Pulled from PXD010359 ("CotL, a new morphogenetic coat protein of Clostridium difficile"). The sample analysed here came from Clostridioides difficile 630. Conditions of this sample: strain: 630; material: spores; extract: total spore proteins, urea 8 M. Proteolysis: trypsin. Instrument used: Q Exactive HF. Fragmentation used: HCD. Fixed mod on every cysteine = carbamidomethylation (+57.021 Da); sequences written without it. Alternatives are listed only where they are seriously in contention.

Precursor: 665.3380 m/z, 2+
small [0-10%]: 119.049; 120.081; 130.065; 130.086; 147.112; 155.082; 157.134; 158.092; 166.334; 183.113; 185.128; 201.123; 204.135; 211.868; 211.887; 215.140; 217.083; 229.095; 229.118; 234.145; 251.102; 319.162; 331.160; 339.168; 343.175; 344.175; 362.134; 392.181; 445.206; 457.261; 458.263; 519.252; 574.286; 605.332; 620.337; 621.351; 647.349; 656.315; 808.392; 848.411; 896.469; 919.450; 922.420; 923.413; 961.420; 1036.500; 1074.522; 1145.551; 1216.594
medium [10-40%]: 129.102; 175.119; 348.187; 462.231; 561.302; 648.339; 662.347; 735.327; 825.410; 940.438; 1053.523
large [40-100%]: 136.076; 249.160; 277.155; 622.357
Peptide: LYLDYTVNNSK (confident, 99%)
Precursor mass error: +0.2 ppm; Intensity explained: 65%; Cleavages seen: 10 of 10; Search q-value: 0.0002; Species: Clostridioides difficile; Measured neutral mass: 1328.661 Da; Residues the ladder does not order: none
Interpreted peaks:
- 129.102: y1-H2O
- 130.086: y1-NH3
- 136.076: imm. Y
- 147.112: y1
- 183.113: internal TV-H2O
- 201.123: internal TV
- 229.095: internal NN
- 229.118: internal LD
- 234.145: y2
- 249.160: a2
- 277.155: b2
- 331.160: y3-NH3
- 348.187: y3
- 392.181: internal YLD
- 445.206: y4-NH3
- 462.231: y4
- 561.302: y5
- 662.347: y6
- 808.392: y7-NH3
- 825.410: y7
- 922.420: y8-H2O
- 923.413: y8-NH3
- 940.438: y8
- 1036.500: y9-NH3
- 1053.523: y9
- 1216.594: y10